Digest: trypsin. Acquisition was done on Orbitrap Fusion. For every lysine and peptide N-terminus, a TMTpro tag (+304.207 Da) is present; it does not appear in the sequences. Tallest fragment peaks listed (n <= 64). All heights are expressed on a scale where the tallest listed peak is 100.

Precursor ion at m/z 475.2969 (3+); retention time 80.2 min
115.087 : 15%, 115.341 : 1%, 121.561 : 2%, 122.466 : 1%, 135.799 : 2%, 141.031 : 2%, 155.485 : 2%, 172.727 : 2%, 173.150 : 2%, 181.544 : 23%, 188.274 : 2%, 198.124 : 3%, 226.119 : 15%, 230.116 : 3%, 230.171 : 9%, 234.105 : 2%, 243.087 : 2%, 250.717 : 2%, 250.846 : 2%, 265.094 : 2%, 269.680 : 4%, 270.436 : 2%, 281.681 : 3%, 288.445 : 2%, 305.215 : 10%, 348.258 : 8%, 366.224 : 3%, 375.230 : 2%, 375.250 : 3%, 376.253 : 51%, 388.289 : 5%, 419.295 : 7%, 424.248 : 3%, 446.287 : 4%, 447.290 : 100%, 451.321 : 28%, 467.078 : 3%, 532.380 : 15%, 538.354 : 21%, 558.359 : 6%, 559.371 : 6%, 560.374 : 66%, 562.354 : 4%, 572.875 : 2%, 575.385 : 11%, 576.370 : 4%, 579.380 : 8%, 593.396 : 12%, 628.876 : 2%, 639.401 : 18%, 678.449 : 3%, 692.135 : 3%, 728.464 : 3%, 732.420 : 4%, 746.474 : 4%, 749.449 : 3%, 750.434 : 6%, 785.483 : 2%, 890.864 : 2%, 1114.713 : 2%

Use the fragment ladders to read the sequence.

Neutral mass 1422.869 Da (precursor m/z 475.2969, 3+).

The y ladder begins at 19.018 (water plus a proton) and is read from the C-terminus:
y1 451.321: +432.303 = K(+304.21)
y2 538.354: +87.033 = S
y3 639.401: +101.047 = T
From: last y ion; to: whole peptide (MH+); difference: 784.48 = a gap (residues unknown)

b ions in order from the N-terminus, measured from a proton (1.007):
b1 376.253: +375.246 = A with the terminal +304.21
b2 447.290: +71.037 = A
b3 560.374: +113.084 = L/I
b5 785.483: +225.109 = a mass that would fit P + Q
Last b -> MH+ - H2O (whole peptide): 620.38 = a gap (residues unknown)

Partial sequence: AAL[gap 225.109]TSK. I and L are not distinguished.

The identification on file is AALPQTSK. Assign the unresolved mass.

The gap of 225.109 is PQ, calculated 225.111.
Total: 1422.869 Da calculated, 1422.869 Da from the precursor.

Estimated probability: 0.99
Interpreted peaks:
mz,ion
451.321,y1
538.354,y2
269.680,y2(2+)
639.401,y3
376.253,b1
447.290,b2
560.374,b3
785.483,b5
749.449,y4-H2O
750.434,y4-NH3
375.230,y4-H2O(2+)
424.248,y5-NH3(2+)
348.258,a1
419.295,a2
532.380,a3
198.124,int. PQ-CO
226.119,int. PQ
230.116,int. QT
305.215,cleaved tag